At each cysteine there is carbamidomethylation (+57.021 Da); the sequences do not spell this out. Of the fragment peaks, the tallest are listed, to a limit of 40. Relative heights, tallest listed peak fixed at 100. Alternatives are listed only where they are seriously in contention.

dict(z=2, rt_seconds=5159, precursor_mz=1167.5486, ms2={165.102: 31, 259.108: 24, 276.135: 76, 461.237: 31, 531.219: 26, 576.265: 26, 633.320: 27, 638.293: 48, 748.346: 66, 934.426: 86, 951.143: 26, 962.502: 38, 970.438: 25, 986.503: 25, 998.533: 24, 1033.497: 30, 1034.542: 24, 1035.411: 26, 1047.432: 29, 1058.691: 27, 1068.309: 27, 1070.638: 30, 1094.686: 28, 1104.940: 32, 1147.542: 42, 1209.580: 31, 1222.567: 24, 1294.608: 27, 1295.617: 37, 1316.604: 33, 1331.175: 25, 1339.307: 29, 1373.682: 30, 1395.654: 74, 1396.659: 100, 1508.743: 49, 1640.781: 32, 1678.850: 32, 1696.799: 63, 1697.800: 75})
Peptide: FQTNFGMITFNVWDTAGQEK, 0.99
Modified residues: none; Formula: C106H152N26O32S; Explained intensity: 56%; Bonds covered: 11 of 19; Measured neutral mass: 2333.083 Da; Stretches of unproven order: F1-Q2, T3-F5, G6-M7, T15-A16, G17-K20
Assigned peaks:
1396.659 → y12 13C
934.426 → y8
276.135 → b2
1697.800 → y15 13C
1395.654 → y12
748.346 → y7
1696.799 → y15
1508.743 → y13
638.293 → b5
1147.542 → y10
1295.617 → y11 13C
461.237 → y4
1033.497 → y9
633.320 → y6
1294.608 → y11
259.108 → b2-NH3

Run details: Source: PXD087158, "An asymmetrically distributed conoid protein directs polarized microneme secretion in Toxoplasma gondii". Origin (species): Toxoplasma gondii ME49. Proteins were digested with trypsin.